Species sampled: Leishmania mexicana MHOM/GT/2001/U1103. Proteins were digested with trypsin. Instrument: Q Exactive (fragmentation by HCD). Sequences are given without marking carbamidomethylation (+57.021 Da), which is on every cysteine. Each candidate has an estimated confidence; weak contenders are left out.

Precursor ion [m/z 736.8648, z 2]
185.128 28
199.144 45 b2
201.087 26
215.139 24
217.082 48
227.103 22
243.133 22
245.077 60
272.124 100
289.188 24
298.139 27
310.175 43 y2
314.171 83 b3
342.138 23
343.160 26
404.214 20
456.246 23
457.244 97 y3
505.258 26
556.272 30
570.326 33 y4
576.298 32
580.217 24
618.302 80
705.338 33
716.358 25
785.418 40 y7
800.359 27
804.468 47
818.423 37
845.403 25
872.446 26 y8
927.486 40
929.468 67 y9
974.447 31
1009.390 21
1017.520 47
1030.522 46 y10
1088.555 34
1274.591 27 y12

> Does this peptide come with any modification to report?
No, nothing to report.

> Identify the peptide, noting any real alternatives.
VVDETGSGGTIFYK, 0.99

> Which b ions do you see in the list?
b2 and b3.

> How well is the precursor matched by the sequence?
Since the calculated m/z is 736.8670, the error works out to -3.0 ppm.

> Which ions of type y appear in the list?
y2, y3, y4, y7, y8, y9, y10 and y12.

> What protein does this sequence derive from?
Sperm-tail PG-rich repeat (LMXM_34_0430, E9B5S9), residues 602 to 615.